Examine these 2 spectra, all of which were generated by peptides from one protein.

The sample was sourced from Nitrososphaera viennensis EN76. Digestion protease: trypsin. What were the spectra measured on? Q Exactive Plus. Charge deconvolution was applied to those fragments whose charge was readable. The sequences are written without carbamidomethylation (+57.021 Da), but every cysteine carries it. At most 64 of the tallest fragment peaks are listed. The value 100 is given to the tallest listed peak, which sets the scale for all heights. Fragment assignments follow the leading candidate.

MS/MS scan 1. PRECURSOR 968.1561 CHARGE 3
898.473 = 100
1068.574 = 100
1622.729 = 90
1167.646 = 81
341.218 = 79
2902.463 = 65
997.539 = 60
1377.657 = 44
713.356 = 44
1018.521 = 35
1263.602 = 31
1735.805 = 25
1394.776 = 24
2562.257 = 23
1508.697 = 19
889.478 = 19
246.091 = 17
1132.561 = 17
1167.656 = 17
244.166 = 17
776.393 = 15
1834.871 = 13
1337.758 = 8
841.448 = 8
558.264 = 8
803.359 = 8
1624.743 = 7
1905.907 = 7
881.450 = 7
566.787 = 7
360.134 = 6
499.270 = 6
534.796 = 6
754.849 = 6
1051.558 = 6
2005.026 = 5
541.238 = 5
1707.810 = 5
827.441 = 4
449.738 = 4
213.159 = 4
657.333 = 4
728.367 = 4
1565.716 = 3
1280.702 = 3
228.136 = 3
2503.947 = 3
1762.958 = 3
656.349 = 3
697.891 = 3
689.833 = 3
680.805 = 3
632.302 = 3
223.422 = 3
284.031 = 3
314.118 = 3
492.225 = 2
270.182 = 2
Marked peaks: b2 at 213.159; y4++ at 228.136; y2 at 244.166; int NM at 246.091; int GIV at 270.182; y3 at 341.218; int NMN at 360.134; y9++ at 449.738; y10++ at 499.270; y11++ at 534.796; b9-NH3++ at 558.264; b9++ at 566.787; b10++ at 632.302; y6 at 656.349; b11-NH3++ at 680.805; y15++ at 697.891; y7 at 713.356; b12++ at 754.849; b6 at 776.393; b14-NH3++ at 803.359; y8 at 841.448; y9-NH3 at 881.450; b7 at 889.478; y9 at 898.473; y10 at 997.539; b8 at 1018.521; y11-NH3 at 1051.558; y11 at 1068.574; b9 at 1132.561; y12 at 1167.646; b10 at 1263.602; y14 at 1337.758; b11 at 1377.657; y15 at 1394.776; b12 at 1508.697; b13 at 1565.716; b14 at 1622.729; a15 at 1707.810; b15 at 1735.805; b16 at 1834.871; b17 at 1905.907; b18 at 2005.026; b24 at 2562.257; precursor at 2902.463
Ranking:
#1 VIDRYELENMNMGGIVAVGKGSNNPPK - 99%

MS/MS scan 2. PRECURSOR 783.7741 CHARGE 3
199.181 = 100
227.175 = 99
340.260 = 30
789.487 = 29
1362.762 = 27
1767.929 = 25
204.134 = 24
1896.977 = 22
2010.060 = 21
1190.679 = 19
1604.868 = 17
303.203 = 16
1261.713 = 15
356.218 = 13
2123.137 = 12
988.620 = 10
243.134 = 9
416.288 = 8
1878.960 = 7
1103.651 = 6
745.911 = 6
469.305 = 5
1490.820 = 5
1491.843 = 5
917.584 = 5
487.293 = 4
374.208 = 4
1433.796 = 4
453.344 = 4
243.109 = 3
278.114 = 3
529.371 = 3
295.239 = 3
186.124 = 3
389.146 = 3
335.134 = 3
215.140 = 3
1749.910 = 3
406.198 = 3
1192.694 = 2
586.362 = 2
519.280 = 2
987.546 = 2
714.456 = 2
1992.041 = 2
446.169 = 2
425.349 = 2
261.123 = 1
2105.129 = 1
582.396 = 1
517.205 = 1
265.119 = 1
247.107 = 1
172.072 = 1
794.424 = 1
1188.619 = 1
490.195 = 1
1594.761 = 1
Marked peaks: int NG at 172.072; y2-H2O at 186.124; a2 at 199.181; y2 at 204.134; int LE-CO at 215.140; b2 at 227.175; int NGA at 243.109; int LE at 243.134; int PY at 261.123; int YN at 278.114; y3 at 303.203; int YNG at 335.134; b3 at 340.260; int ILE at 356.218; int PYL at 374.208; int LEY at 406.198; y4 at 416.288; a4 at 425.349; b4 at 453.344; int IILE at 469.305; int PYLL at 487.293; int ILEY at 519.280; y5 at 529.371; int PYLLV at 586.362; y15++ at 745.911; y7 at 789.487; y16-NH3++ at 794.424; y8 at 917.584; b9 at 987.546; y9 at 988.620; y10 at 1103.651; y11 at 1190.679; y12 at 1261.713; y13 at 1362.762; y14 at 1433.796; y15 at 1490.820; y16 at 1604.868; y17-H2O at 1749.910; y17 at 1767.929; y18-H2O at 1878.960; y18 at 1896.977; y19-H2O at 1992.041; y19 at 2010.060; y20-H2O at 2105.129; y20 at 2123.137
Ranking:
#1 LIILEYNGATASDAKPYLLVGK - 99%

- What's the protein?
  Probable cytosol aminopeptidase (pepA, A0A060HHF3).

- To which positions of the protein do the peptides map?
  VIDRYELENMNMGGIVAVGKGSNNPPK (213-239), LIILEYNGATASDAKPYLLVGK (240-261).

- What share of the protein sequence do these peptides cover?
  49 of the 517 residues, or 9%.